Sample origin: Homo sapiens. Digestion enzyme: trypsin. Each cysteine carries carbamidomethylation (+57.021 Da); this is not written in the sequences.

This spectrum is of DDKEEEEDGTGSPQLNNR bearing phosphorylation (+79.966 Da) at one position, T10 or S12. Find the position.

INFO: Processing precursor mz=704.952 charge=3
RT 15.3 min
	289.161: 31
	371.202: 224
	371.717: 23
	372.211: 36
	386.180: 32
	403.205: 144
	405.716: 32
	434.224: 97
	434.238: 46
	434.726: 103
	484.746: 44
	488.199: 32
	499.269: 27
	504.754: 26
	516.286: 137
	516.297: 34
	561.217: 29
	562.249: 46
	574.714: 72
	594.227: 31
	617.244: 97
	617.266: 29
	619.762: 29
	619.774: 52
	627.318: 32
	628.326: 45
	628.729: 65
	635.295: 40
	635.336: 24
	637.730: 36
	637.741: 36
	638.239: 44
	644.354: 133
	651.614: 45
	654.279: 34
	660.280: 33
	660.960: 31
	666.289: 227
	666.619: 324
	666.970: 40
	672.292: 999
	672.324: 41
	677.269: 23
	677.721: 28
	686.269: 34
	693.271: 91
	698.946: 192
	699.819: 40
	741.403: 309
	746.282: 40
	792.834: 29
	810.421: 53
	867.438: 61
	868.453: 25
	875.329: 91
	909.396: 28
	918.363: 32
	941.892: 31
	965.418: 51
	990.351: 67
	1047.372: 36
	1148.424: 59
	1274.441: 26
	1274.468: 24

The modified residue is S12: DDKEEEEDGTGS[Phospho]PQLNNR. b10²⁺ at 574.714, y8 at 965.418 and b10 at 1148.424 can be matched with the modification on S12, but not with it on T10.

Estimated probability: 99%
Labelled peaks: y2 289.161; y3 403.205; y4 516.286; y5 644.354; y6 741.403; y6²⁺ 371.202; y8 965.418; y10²⁺ 562.249; y11²⁺ 619.762; y16²⁺ 941.892; b4 488.199; b5 617.244; b6 746.282; b7 875.329; b8 990.351; b9 1047.372; b10 1148.424; b10²⁺ 574.714; y3-NH3 386.180; y4-NH3 499.269; y5-NH3 627.318; y7-H3PO4 810.421; y7-H3PO4²⁺ 405.716; y8-H3PO4 867.438; y8-H3PO4²⁺ 434.224; y9-H3PO4²⁺ 484.746; y12-H3PO4²⁺ 635.295; y13-H3PO4²⁺ 699.819; b11-H2O²⁺ 594.227; b12-H3PO4 1274.468; b12-H3PO4²⁺ 637.741; b12-H2O²⁺ 677.721; b13-H3PO4²⁺ 686.269; precursor-H3PO4³⁺ 672.292; precursor-H2O³⁺ 698.946; y8-H3PO4²⁺ 13C 434.726; b12-H3PO4²⁺ 13C 638.239